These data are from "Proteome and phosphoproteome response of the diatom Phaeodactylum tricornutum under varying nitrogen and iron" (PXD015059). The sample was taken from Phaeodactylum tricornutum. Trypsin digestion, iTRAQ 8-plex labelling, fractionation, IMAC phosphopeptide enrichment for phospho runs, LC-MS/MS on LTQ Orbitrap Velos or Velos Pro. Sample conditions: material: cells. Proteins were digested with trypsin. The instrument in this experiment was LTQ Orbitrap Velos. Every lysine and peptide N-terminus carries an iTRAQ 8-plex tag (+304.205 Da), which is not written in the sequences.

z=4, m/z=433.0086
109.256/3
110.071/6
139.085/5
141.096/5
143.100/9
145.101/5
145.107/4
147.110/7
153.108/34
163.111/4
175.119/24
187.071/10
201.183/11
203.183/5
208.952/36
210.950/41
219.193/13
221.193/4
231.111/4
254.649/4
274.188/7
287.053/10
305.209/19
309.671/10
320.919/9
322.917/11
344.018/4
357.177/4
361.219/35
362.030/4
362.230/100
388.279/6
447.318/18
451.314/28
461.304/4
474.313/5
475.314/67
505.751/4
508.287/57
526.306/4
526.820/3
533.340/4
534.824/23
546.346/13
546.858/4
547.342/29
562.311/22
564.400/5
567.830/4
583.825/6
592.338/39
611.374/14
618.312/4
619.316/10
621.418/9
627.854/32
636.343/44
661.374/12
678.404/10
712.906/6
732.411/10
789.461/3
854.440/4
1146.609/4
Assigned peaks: 175.119 (y1); 274.188 (y2); 361.219 (y3); 508.287 (y4); 254.649 (y4++); 636.343 (y5); 534.824 (y6++); 592.338 (y7++); 627.854 (y8++); 362.230 (b1); 475.314 (b2); 546.346 (b3); 661.374 (b4); 547.342 (b5++); 611.374 (b6++); 619.316 (y5-NH3); 309.671 (y5-H2O++); 526.306 (y6-NH3++); 583.825 (y7-NH3++); 447.318 (a2); 187.071 (internal-AD); 305.209 (intact tag)
Peptide matches:
1) GLADKQFSVR | very strong, 99%
PTMs: only the fixed ones | Molecular formula: C63[13C]14H129N21[15N]2O21 | Error: -5.2 ppm | Bonds covered: 9 of 9 | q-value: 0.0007 | Protein: ABC transporter domain-containing protein (PHATRDRAFT_27838, B7G0T6) | Protein positions: 306-315 | Observed mass: 1728.005 Da | Residues whose order the peaks leave open: none